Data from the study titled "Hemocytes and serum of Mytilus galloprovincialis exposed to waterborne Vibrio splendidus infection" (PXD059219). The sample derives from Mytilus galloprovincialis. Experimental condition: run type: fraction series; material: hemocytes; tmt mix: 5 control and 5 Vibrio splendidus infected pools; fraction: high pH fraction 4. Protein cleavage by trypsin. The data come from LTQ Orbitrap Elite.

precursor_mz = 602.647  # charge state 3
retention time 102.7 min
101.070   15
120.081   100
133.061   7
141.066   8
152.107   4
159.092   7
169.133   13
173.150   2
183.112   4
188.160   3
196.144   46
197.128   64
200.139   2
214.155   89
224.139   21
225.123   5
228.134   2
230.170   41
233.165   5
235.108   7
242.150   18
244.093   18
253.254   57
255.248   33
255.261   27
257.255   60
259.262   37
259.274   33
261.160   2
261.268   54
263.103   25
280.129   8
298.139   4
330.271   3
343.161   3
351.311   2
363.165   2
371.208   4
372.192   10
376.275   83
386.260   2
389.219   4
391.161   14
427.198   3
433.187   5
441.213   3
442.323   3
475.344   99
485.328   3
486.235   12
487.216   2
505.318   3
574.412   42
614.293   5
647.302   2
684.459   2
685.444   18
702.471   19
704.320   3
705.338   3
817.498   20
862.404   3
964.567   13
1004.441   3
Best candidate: (tmt)-QEC(cam)GWGGISPEK(tmt)
Confidence in the match: 90%
Chemical formula: C73[13C]8H126N18[15N]2O24S
Calculated mass: 1804.9184 Da
Matched intensity: 13%
Cleavages seen: 5 of 11
Neutral mass: 1804.919 Da
Interpreted peaks: 376.275 y1 | 505.318 y2 | 647.302 b3 | 704.320 b4 | 1004.441 b7 | 101.070 Q immonium | 159.092 W immonium | 230.170 whole tag